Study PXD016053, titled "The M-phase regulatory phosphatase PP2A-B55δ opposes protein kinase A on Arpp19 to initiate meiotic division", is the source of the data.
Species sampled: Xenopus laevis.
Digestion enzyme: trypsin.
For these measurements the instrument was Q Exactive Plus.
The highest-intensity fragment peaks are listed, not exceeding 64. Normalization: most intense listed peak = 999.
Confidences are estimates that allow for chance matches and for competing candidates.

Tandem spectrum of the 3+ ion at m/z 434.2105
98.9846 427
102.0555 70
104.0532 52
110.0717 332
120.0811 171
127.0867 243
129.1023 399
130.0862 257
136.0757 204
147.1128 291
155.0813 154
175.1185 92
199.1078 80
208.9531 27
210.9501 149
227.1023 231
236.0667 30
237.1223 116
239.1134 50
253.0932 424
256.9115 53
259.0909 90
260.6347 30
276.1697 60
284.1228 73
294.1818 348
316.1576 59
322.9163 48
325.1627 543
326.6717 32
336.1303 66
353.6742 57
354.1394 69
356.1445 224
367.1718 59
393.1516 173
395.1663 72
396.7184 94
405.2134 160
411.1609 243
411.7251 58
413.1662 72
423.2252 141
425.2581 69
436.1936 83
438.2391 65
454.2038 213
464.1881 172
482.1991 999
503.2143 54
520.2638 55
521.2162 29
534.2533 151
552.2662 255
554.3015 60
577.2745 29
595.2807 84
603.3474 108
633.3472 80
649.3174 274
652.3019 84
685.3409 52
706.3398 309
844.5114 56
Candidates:
#1 DHTGALGPEEFK	0.99
Chemical formula: C57H85N15O20
Calculated monoisotopic mass: 1299.6095 Da
Matched intensity: 78%
Order not fixed by the main ion series: D1-H2
Peak labels: 482.1991 = b5, 325.1627 = y5 2+, 253.0932 = b2, 129.1023 = y1-H2O, 294.1818 = y2, 110.0717 = H immonium, 706.3398 = y6, 147.1128 = y1, 649.3174 = y5, 130.0862 = y1-NH3, 552.2662 = y4, 127.0867 = int. GP-CO, 411.1609 = b4, 227.1023 = int. PE, 356.1445 = int. PEE, 454.2038 = a5, 393.1516 = b4-H2O, 464.1881 = b5-H2O, 120.0811 = F immonium, 405.2134 = y3-H2O, 155.0813 = int. GP, 534.2533 = y4-H2O, 423.2252 = y3, 259.0909 = int. EE, 595.2807 = b6, 652.3019 = b7, 199.1078 = int. PE-CO, 284.1228 = int. GPE, 413.1662 = int. GPEE, 102.0555 = E immonium, 354.1394 = b3, 336.1303 = b3-H2O, 276.1697 = y2-H2O, 367.1718 = int. HTGA, 316.1576 = y5-H2O 2+, 353.6742 = y6 2+, 503.2143 = int. PEEF, 239.1134 = int. HT, 577.2745 = b6-H2O